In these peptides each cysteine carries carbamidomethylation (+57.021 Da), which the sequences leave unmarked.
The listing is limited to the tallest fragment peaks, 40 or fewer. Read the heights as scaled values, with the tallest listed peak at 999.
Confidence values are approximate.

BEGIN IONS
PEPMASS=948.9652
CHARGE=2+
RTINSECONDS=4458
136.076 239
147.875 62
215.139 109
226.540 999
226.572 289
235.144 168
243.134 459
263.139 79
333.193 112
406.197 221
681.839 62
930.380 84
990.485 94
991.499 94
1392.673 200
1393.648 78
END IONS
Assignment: LEYVSTDVTDQEAIWK, fairly high
Modified residues: none
Elemental formula: C85H129N19O30
Calculated monoisotopic mass: 1895.9153 Da
Bonds covered: 5 of 15
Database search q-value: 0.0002
Protein match: NAD-binding protein (FOMPIDRAFT_1026770, S8EP34)
Protein positions: 102-117
Observed mass: 1895.916 Da
Residues the ladder does not order: L1-E2, S5-V8, T9-I14, W15-K16
Identified fragments: 136.076 (imm(Y)), 215.139 (a2), 235.144 (int YV-CO), 243.134 (b2), 263.139 (int YV), 333.193 (y2), 406.197 (b3), 990.485 (y8), 1392.673 (y12)

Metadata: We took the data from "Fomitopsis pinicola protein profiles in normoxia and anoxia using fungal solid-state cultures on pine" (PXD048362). Organism(s): Fomitopsis pinicola. Protein digestion was performed with trypsin. Measurements were performed with Orbitrap Exploris 480 as the instrument.